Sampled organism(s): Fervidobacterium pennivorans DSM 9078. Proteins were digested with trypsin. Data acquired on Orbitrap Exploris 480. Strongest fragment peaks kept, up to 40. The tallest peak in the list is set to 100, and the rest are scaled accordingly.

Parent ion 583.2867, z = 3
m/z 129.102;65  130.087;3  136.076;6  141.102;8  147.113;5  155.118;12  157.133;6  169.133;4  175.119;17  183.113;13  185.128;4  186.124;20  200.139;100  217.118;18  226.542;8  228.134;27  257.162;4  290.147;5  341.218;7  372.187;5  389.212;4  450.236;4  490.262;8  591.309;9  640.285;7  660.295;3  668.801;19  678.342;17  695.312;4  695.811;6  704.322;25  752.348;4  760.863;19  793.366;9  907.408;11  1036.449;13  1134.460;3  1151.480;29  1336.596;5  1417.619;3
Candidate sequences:
* NIIAGKDENDSTTVDR [firm]
Monoisotopic mass: 1746.8384 Da; Mass error: -0.1 ppm; Intensity explained: 73%; Cleavage: one end was not made by the enzyme
Assignments: 157.133 [internal IA-CO], 175.119 [y1], 185.128 [internal IA], 186.124 [internal GK], 200.139 [a2], 228.134 [b2], 257.162 [internal AGK], 290.147 [y2], 341.218 [b3], 372.187 [y3-NH3], 389.212 [y3], 490.262 [y4], 591.309 [y5], 640.285 [y11^2], 660.295 [y12-NH3^2], 668.801 [y12^2], 678.342 [y6], 695.312 [y13-H2O^2], 695.811 [y13-NH3^2], 704.322 [y13^2], 752.348 [y14-NH3^2], 760.863 [y14^2], 793.366 [y7], 907.408 [y8], 1036.449 [y9], 1134.460 [y10-NH3], 1151.480 [y10], 1336.596 [y12]